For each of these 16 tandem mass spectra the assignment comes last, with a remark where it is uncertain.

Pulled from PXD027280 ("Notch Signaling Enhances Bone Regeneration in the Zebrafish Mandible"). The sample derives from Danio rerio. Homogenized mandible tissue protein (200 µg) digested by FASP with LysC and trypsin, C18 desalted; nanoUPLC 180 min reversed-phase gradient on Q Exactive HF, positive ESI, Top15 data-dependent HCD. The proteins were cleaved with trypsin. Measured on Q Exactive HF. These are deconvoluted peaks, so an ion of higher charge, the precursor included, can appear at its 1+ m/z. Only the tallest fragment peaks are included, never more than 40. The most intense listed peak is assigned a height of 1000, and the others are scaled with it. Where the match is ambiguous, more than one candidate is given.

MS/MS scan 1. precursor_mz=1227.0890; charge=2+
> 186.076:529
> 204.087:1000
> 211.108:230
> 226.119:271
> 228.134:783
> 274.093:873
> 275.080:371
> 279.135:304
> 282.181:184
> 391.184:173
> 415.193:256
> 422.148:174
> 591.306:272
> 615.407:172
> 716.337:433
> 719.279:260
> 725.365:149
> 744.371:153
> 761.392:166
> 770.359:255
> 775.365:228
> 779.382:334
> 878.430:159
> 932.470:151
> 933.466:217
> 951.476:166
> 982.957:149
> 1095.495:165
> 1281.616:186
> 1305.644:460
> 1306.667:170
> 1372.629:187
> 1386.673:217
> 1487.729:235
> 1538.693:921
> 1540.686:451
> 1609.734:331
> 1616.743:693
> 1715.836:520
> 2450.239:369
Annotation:
y3+ +DEK	391.184
y5+ +TV	591.306
y7+ +GL	761.392
y12+	1386.673
y13+ +T	1487.729
y13++	744.371
y14+ +E	1616.743
y15+ +V	1715.836
b2+ +C(cam)N	275.080
b3+ +F	422.148
b6-NH3+	719.279
Best match: C(cam)NFTNVVETYFDVTGLTVDEK as its M+2 isotope
Estimated confidence: 85%
Modifications: carbamidomethylation on C1
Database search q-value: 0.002
Order not fixed by the main ion series: C1-N2, T4-V6, Y10-T14, G15-L16, T17-V18, D19-K21

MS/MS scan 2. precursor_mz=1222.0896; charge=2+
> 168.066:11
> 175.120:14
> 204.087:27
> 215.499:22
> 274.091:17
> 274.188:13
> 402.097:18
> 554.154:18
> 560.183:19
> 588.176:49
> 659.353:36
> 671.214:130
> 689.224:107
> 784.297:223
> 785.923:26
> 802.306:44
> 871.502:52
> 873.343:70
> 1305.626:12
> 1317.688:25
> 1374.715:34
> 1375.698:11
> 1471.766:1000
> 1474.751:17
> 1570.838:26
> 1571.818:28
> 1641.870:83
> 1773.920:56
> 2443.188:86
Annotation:
y1+ +R	175.120
y2+ +V	274.188
y7+	871.502
y11+	1317.688
y11++	659.353
y12+ +G	1374.715
y13+ +P	1471.766
y14+ +V	1570.838
y14++	785.923
y15+ +A	1641.870
b3+ +C(pyrocam)EE	402.097
b4+ +W	588.176
b5+ +T	689.224
b6+ +I	802.306
b7+ +A	873.343
b5-H2O+	671.214
b6-H2O+	784.297
a4+	560.183
precursor+	2443.188
Best match: C(pyrocam)EEWTIAVPGPPHDLQVQEVR
Estimated confidence: 70%

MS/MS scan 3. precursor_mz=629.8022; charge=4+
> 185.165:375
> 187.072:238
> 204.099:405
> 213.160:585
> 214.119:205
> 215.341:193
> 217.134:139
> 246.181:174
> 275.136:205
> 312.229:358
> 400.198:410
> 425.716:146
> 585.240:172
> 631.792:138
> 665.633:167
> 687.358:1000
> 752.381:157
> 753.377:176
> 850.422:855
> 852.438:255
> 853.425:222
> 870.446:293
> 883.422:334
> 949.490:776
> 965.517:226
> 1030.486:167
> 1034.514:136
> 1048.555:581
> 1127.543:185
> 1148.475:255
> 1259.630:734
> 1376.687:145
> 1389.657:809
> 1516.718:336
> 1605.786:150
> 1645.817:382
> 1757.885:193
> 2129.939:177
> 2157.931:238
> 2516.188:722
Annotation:
y2+ +VK	246.181
y6+	752.381
y7+ +M	883.422
y8+ +F	1030.486
y9+ +P	1127.543
b4+	585.240
b8+	1148.475
b10+ +LK	1389.657
b15+++	665.633
b16+ +Y	2157.931
a16+	2129.939
precursor+	2516.188
Best match: (cam)-HFNEYRDELKPFMDDYLVK
Estimated confidence: 50%
Next best: H(cam)FNEYRDELKPFMDDYLVK (20%); HFNE(cam)YRDELKPFMDDYLVK (5%)

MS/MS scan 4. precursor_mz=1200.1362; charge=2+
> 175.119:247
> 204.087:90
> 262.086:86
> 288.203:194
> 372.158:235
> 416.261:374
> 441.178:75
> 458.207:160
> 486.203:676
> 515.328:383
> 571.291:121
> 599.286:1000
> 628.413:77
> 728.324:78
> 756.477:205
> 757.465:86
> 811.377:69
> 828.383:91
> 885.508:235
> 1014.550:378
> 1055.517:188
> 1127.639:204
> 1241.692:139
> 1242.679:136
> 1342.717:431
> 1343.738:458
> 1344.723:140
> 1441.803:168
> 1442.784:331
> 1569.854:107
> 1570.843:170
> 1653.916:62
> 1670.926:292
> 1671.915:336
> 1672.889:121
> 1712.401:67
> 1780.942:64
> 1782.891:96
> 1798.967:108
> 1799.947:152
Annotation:
y1+ +R	175.119
y2+ +L	288.203
y3+ +Q	416.261
y4+ +V	515.328
y5+ +I	628.413
y6+ +Q	756.477
y7+ +E	885.508
y8+ +E	1014.550
y9+ +L	1127.639
y10+ +N	1241.692
y11+ +T	1342.717
y12+ +V	1441.803
y13+ +Q	1569.854
y14+ +T	1670.926
y15+ +Q	1798.967
y15-H2O+	1780.942
y14+ isotope	1671.915
Best match: QLMN(deam)LQTQVTNLEEQIVQLR
Estimated confidence: 65%
Next best: QLMNLQTQVTNLEEQIVQLR as its M+1 isotope (10%); Q(deam)LMNLQTQVTNLEEQIVQLR (5%); QLMNLQTQ(deam)VTNLEEQIVQLR (5%)

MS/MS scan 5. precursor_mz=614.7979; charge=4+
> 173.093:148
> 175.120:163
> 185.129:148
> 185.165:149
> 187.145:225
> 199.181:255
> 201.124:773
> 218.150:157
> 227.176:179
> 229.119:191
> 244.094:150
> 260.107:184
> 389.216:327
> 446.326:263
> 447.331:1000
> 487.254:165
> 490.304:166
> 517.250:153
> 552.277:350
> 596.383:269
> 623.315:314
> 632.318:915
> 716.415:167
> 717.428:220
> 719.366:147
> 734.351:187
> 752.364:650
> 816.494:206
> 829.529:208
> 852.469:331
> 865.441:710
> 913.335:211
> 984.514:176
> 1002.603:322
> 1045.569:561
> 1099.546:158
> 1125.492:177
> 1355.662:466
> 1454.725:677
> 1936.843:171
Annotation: no ion series assigned
Best match: no peptide assigned

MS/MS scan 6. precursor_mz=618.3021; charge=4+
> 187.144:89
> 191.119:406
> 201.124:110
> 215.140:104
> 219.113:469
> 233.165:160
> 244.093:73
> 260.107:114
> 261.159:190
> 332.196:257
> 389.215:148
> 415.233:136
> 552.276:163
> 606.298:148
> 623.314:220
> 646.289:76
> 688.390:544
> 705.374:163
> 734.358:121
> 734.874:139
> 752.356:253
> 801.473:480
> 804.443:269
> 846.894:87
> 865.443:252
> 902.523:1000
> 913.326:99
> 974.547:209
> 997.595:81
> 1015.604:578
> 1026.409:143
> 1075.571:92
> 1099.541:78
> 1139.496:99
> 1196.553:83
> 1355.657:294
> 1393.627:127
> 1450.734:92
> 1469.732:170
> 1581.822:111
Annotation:
y3+ +NAK	332.196
y4+ +G	389.215
y5+ +Y	552.276
y6+ +A	623.314
y7+ +E	752.356
y8+ +L	865.443
y10+ +PL	1075.571
b2+ +MQ	260.107
b6+	646.289
b8+ +D(al)Q	913.326
b9+ +I	1026.409
b10+ +I	1139.496
y2-NH3+	201.124
y6-NH3+	606.298
y7-H2O+	734.358
Best match: MQGSLEDQIIAANPLLEAYGNAK with an aluminium ion in place of three protons (+23.958 Da) (unlocalised)
Estimated confidence: 90%

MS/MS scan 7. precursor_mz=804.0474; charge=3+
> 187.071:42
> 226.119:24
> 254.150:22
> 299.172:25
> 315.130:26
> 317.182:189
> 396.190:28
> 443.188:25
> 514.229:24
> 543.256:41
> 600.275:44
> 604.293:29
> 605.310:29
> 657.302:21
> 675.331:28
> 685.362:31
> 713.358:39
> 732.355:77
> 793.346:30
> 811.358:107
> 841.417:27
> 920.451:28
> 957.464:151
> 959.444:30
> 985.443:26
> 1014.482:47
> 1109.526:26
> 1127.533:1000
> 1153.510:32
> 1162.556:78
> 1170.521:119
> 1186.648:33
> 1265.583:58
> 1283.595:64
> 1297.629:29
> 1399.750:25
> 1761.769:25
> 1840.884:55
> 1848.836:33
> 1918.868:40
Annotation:
y3+ +P(ox)GK	317.182
y6+ +TGE	604.293
y7+ +A	675.331
y8+ +G	732.355
y10+ +PQ	957.464
y11+ +G	1014.482
y12+ +P(ox)	1127.533
y14+ +GL	1297.629
y15++ +Q	713.358
y19++	920.451
b2+ +GE	187.071
b3+ +Q	315.130
b5+ +GA	443.188
b6+ +A	514.229
b11+	985.443
b13+ +QG	1170.521
b14+ +L	1283.595
y3-H2O+	299.172
y12-H2O+	1109.526
b13-NH3+	1153.510
b14-H2O+	1265.583
internal PQ	226.119
internal P(ox)GPQ	396.190
internal PP(ox)GFQ	543.256
internal PP(ox)GFQG	600.275
Best match: GEQGAAGPP(ox)GFQGLP(ox)GPQGATGEP(ox)GK
Estimated confidence: 70%

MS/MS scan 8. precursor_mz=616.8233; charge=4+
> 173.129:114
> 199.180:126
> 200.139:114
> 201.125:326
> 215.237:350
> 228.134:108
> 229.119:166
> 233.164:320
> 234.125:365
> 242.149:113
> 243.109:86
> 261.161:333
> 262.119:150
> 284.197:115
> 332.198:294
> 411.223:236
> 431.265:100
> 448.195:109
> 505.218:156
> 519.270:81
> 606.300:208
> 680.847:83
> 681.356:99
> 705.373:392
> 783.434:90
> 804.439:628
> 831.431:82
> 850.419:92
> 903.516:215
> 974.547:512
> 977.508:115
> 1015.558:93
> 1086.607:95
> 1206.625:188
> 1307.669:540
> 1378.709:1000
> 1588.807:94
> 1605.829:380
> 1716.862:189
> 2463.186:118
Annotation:
y7+	783.434
y8+ +H(cam)	977.508
y10+ +TQ	1206.625
y11+ +T	1307.669
y12+ +A	1378.709
y14+ +NL	1605.829
b2+ +NF	262.119
b3+ +W	448.195
b4+ +G	505.218
y12-H2O++	680.847
y12-NH3++	681.356
y14-NH3+	1588.807
y15-NH3+	1716.862
a2+	234.125
internal GLI	284.197
Best match: NFWGLIQNLATTQH(cam)GLLSHEK
Estimated confidence: 20%
Next best: NFWGLIQNLATTQHGLLSH(cam)EK (10%)

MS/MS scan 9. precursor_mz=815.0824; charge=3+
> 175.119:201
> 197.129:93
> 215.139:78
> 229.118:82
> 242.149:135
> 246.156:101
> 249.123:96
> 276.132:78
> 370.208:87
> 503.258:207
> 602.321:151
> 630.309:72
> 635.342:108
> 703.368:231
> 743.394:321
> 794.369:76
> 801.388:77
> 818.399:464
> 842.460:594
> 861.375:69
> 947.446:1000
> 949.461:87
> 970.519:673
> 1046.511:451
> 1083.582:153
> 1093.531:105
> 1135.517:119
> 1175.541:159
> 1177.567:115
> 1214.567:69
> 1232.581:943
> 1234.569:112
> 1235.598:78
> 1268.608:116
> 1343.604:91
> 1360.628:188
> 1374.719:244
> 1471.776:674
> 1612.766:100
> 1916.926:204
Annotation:
y1+ +R	175.119
y2+ +A	246.156
y4+ +QE	503.258
y5+ +V	602.321
y6+ +T	703.368
y7+ +D	818.399
y8+ +E	947.446
y9+ +V	1046.511
y10+ +E	1175.541
y11+ +G	1232.581
y12+ +Q	1360.628
y14++ +QI	801.388
b5+	630.309
b6+ +L	743.394
b7+ +V	842.460
b8+ +Q	970.519
y11-H2O+	1214.567
y12-NH3+	1343.604
internal DL	229.118
internal QI	242.149
internal QIQ	370.208
Best match: (cam)-KLESDLVQIQGEVEDTVQEAR
Estimated confidence: 45%
Next best: K(cam)LESDLVQIQGEVEDTVQEAR (20%)

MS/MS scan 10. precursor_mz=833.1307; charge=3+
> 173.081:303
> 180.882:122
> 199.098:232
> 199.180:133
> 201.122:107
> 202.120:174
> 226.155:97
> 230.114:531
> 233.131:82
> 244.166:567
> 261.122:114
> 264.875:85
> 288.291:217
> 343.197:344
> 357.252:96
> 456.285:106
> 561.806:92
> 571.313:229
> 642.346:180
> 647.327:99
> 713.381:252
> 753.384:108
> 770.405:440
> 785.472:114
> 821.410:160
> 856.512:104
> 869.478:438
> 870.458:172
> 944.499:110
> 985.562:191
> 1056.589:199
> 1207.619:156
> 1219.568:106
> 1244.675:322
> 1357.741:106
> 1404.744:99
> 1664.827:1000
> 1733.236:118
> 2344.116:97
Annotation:
y2+ +PK	244.166
y3+ +I	357.252
y7+	785.472
y8+ +A	856.512
y9+ +E	985.562
y10+ +A	1056.589
y12+ +ST	1244.675
y13+ +L	1357.741
b2+ +(cam)-TA	230.114
b3+ +L	343.197
b4+ +L	456.285
b5+ +D	571.313
b6+ +A	642.346
b7+ +A	713.381
b8+ +G	770.405
b9+ +V	869.478
y2-H2O+	226.155
a2+	202.120
internal SL	201.122
Best match: (cam)-TALLDAAGVASLLSTAEAVVTEIPK
Estimated confidence: 75%

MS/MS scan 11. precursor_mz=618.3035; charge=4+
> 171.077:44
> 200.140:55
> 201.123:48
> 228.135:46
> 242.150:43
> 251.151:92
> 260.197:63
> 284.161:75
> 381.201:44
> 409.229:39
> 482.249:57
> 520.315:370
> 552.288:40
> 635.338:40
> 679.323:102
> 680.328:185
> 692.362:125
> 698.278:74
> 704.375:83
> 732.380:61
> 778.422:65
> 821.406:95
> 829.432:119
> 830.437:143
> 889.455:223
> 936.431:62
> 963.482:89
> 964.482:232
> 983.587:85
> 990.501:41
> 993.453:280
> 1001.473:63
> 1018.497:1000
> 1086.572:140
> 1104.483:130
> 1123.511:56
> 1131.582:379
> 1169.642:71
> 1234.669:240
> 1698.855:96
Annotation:
y2+ +LK	260.197
y4+ +PY	520.315
y5+ +D	635.338
y6+ +G	692.362
y7+ +E	821.406
y8+ +D	936.431
y9+ +G	993.453
b2+ +HI	251.151
b9+	1123.511
y10-NH3+	1104.483
Best match: HIIM(cam)EQGQEILQGDEGDPYLK
Estimated confidence: 50%
Next best: HIIME(cam)QGQEILQGDEGDPYLK (5%); HIIMEQGQE(cam)ILQGDEGDPYLK (5%); H(cam)IIMEQGQEILQGDEGDPYLK (5%)

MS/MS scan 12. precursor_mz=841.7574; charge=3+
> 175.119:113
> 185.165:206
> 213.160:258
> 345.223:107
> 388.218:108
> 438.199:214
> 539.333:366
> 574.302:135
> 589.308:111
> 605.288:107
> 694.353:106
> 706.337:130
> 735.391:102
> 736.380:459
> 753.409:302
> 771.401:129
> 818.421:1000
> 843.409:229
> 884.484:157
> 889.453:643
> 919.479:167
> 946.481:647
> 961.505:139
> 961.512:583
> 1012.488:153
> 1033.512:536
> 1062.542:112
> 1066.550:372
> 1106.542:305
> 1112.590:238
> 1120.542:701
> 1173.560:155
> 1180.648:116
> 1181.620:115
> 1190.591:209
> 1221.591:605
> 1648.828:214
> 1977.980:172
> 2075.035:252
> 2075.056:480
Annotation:
y1+ +R	175.119
y3+ +GI	345.223
y6+ +SFD	694.353
y9+ +PGL	961.512
b2+ +VL	213.160
y5-H2O+	589.308
a2+	185.165
Best match: VLNGQSIEVDGTQGYPGLSFDGIR as its M+1 isotope
Estimated confidence: 55%

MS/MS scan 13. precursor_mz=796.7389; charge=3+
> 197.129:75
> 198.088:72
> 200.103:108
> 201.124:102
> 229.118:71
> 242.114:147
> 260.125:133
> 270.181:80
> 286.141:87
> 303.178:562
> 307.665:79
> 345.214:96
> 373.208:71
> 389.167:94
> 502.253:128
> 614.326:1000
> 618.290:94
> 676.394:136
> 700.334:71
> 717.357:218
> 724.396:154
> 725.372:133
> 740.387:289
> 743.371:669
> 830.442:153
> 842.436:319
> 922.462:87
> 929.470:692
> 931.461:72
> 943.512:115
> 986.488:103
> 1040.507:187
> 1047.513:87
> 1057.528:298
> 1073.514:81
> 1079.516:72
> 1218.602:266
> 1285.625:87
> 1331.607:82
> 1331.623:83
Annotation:
y2+ +QR	303.178
y5+ +PVD	614.326
y5++	307.665
y6+ +E	743.371
y7+ +V	842.436
y8+ +S	929.470
y9+ +Q	1057.528
b6+	618.290
b7+ +V	717.357
b8+ +I	830.442
b12+	1218.602
y9-NH3+	1040.507
b7-NH3+	700.334
b10-H2O+	986.488
internal PV	197.129
internal IS	201.124
internal DI	229.118
internal GLV	270.181
internal N(deam)GL	286.141
internal SSVD	389.167
Best match: FGQN(deam)GLVISSVDIQSVEPVDQR
Estimated confidence: 90%
Modifications: deamidation on N4
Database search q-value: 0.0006
Order not fixed by the main ion series: F1-L6, S9-D12, P18-D20, Q21-R22

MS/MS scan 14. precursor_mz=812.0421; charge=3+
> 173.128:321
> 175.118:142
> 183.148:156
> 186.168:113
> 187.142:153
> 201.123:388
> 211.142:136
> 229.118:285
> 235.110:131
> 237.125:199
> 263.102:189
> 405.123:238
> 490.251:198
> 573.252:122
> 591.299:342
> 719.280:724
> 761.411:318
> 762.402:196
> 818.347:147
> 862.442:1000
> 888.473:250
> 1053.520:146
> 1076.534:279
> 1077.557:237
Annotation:
y4+	490.251
y5+ +T	591.299
y7+ +GL	761.411
y8+ +T	862.442
y10+ +DV	1076.534
b3+ +C(cam)N(-nh3)F	405.123
b6+ +TNV	719.280
b7+ +V	818.347
internal VT-CO	173.128
internal VT	201.123
internal VE	229.118
internal FD-CO	235.110
internal FD	263.102
Best match: C(cam)N(-nh3)FTNVVETYFDVTGLTVDEK
Estimated confidence: 30%
Next best: C(cam)NFTN(-nh3)VVETYFDVTGLTVDEK (5%)

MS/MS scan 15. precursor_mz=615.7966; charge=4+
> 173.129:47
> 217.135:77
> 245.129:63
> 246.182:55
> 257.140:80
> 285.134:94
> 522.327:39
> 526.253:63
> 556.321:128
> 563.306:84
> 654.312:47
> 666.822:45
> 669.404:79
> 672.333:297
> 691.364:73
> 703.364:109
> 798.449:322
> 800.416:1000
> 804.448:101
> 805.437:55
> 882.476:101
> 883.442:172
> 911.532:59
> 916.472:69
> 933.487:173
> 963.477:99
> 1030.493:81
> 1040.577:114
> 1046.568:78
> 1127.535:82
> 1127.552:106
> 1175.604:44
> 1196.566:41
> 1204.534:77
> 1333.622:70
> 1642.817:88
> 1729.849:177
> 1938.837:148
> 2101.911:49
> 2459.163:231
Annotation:
y2+ +VK	246.182
y4+ +YL	522.327
y8+	1030.493
y9+ +P	1127.552
b2+ +HF	285.134
b9+	1204.534
b10++ +K	666.822
b12+++ +PF	526.253
a2+	257.140
precursor+	2459.163
Best match: HFNEYRDELKPFMDDYLVK as its M+1 isotope
Estimated confidence: 75%

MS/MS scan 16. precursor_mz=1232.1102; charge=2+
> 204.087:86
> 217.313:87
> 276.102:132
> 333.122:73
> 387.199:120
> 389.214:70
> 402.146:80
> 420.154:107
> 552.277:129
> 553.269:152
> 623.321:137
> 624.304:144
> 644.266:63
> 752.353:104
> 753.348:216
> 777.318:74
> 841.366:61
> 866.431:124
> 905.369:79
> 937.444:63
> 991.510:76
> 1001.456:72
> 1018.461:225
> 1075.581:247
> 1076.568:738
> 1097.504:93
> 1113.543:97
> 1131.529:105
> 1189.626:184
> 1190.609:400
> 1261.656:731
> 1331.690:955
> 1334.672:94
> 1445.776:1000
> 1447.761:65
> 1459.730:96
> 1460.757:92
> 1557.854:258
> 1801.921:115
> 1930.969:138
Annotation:
y5+	553.269
y6+ +A	624.304
y7+ +E	753.348
y8+ +L	866.431
y10+ +PL	1076.568
y11+ +N	1190.609
y12+ +A	1261.656
y14+ +IA	1445.776
y17+ +DQI	1801.921
y18+ +E	1930.969
b2+ +M(ox)Q	276.102
b3+ +G	333.122
b4+ +S	420.154
b7+ +LED	777.318
b8+ +Q	905.369
b9+ +I	1018.461
b10+ +I	1131.529
b4-H2O+	402.146
b6-H2O+	644.266
b10-H2O+	1113.543
Best match: M(ox)QGSLEDQIIAANPLLEAYGN(deam)AK
Estimated confidence: 25%